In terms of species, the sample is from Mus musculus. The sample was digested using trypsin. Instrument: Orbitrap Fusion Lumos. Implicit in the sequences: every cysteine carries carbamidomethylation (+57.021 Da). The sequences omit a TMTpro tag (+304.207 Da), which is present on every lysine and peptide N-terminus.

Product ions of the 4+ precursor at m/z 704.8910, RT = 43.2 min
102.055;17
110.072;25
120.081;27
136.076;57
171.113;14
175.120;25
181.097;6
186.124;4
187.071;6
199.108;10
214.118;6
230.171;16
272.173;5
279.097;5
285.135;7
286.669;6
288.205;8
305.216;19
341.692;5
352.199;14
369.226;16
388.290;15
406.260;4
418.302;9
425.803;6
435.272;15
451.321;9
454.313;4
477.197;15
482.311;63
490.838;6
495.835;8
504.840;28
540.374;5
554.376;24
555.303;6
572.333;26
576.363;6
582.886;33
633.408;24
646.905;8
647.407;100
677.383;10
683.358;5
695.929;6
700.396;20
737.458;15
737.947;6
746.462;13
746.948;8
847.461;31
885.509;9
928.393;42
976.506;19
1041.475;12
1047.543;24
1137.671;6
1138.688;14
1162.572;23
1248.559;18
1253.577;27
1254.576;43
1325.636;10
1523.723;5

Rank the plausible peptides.
1) LKGTVGEPTYDAEFQHFLR 99%

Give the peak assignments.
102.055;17 imm(E)
110.072;25 imm(H)
120.081;27 imm(F)
136.076;57 imm(Y)
171.113;14 PT-CO internal
175.120;25 y1
181.097;6 PT-H2O internal
186.124;4 unknown
187.071;6 GE internal
199.108;10 PT internal
214.118;6 unknown
230.171;16 unknown
272.173;5 unknown
279.097;5 YD internal
285.135;7 HF internal
286.669;6 y4^2+
288.205;8 y2
305.216;19 cleaved tag
341.692;5 unknown
352.199;14 unknown
369.226;16 unknown
388.290;15 unknown
406.260;4 unknown
418.302;9 b1
425.803;6 b2^2+
435.272;15 y3
451.321;9 unknown
454.313;4 b3^2+
477.197;15 PTYD internal
482.311;63 unknown
490.838;6 unknown
495.835;8 b4-H2O^2+
504.840;28 b4^2+
540.374;5 unknown
554.376;24 b5^2+
555.303;6 y4-NH3
572.333;26 y4
576.363;6 unknown
582.886;33 b6^2+
633.408;24 unknown
646.905;8 unknown
647.407;100 b7^2+
677.383;10 unknown
683.358;5 y5-NH3
695.929;6 b8^2+
700.396;20 y5
737.458;15 b9-H2O^2+
737.947;6 b9-NH3^2+
746.462;13 b9^2+
746.948;8 unknown
847.461;31 y6
885.509;9 b11^2+
928.393;42 unknown
976.506;19 y7
1041.475;12 unknown
1047.543;24 y8
1137.671;6 unknown
1138.688;14 unknown
1162.572;23 y9
1248.559;18 unknown
1253.577;27 unknown
1254.576;43 unknown
1325.636;10 y10
1523.723;5 y12

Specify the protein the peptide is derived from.
Cytoplasmic dynein 1 heavy chain 1 (Dync1h1, Q9JHU4), residues 3890 to 3908.

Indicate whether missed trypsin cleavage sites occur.
Count: 1. Location: after K2.

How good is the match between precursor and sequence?
We calculate m/z 704.8861, so the error is +6.9 ppm.

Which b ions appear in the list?
b1, b2, b3, b4, b5, b6, b7, b8, b9 and b11.